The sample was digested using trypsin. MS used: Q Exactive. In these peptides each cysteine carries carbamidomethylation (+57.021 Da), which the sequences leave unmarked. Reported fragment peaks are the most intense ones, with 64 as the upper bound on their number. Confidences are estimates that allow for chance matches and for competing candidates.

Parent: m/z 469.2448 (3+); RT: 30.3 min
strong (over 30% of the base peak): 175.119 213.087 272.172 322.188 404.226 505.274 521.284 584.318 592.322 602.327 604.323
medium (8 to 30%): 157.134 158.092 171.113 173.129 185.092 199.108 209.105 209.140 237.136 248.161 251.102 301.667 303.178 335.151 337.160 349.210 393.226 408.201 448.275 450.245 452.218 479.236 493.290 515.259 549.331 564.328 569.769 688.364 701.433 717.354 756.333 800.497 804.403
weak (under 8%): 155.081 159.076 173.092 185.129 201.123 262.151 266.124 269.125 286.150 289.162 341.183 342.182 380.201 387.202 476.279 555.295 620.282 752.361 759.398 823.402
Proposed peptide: AIHAGAAPDPTTGAR, 99%
Elemental formula: C59H96N20O20; Monoisotopic mass: 1404.7110 Da; Precursor mass error: +1.1 ppm; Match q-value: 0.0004; Neutral mass: 1404.713 Da; Residues the ladder does not order: A1-I2, G13-A14
Interpreted peaks: 175.119 (y(1)), 303.178 (y(3)), 404.226 (y(4)), 505.274 (y(5)), 602.327 (y(6)), 301.667 (y(6)^2+), 717.354 (y(7)), 185.129 (b(2)), 322.188 (b(3)), 393.226 (b(4)), 450.245 (b(5)), 521.284 (b(6)), 592.322 (b(7)), 804.403 (b(9)), 158.092 (y(1)-NH3), 286.150 (y(3)-NH3), 387.202 (y(4)-NH3), 584.318 (y(6)-H2O), 157.134 (a(2)), 493.290 (a(6)), 564.328 (a(7)), 159.076 (TG internal), 171.113 (PT-CO internal), 185.092 (PD-CO internal), 199.108 (PT internal), 209.105 (HA internal), 213.087 (PD internal), 266.124 (HAG internal), 337.160 (HAGA internal)